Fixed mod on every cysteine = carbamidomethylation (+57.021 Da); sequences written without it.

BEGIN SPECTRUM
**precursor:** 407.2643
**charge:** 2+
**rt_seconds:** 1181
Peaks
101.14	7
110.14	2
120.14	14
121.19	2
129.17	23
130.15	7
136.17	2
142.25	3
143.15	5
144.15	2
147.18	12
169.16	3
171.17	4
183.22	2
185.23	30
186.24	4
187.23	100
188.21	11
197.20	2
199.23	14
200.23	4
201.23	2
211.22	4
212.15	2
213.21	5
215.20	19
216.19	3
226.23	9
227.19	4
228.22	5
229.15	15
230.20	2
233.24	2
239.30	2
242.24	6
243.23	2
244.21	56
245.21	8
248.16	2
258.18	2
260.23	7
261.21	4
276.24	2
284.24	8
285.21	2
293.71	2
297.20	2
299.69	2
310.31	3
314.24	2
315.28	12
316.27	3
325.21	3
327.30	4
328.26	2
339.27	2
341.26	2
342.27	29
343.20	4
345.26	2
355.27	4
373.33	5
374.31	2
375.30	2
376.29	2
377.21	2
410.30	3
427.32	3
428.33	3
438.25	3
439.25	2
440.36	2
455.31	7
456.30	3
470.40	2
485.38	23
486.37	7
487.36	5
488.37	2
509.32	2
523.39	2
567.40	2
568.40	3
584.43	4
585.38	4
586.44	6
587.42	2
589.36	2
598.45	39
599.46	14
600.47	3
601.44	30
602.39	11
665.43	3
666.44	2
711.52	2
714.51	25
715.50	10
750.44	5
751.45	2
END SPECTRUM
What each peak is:
  129.17 y1-H2O
  147.18 y1
  185.23 a2
  213.21 b2
  242.24 y2-H2O
  244.21 y4 2+
  260.23 y2
  310.31 b3-NH3
  327.30 b3
  355.27 y3-H2O
  373.33 y3
  584.43 y5-NH3
  601.44 y5
  602.39 y5 isotope
  714.51 y6
  715.50 y6 isotope
Possible peptides:
1. VLNNLLK | very high, 99%
Chemical formula: C37H68N10O10; Calculated mass: 812.5120 Da; Precursor error: +2.5 ppm; Matched intensity: 31%; From protein: DUF83 domain-containing protein (Nmar_1701, A9A2S0); Location: 165-171; Taxon: Nitrosopumilus maritimus; Measured neutral mass: 812.514 Da

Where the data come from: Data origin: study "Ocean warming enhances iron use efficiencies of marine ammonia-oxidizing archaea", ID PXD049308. The analysed material came from Nitrosopumilus maritimus SCM1. Sample details: strain: SCM1; material: whole cells; medium: trace metal clean medium with 1 mM ammonia. Digestion enzyme: trypsin. The mass spectrometer used for acquisition was Orbitrap Fusion. MS2 resolution: low (0.5 m/z tolerance).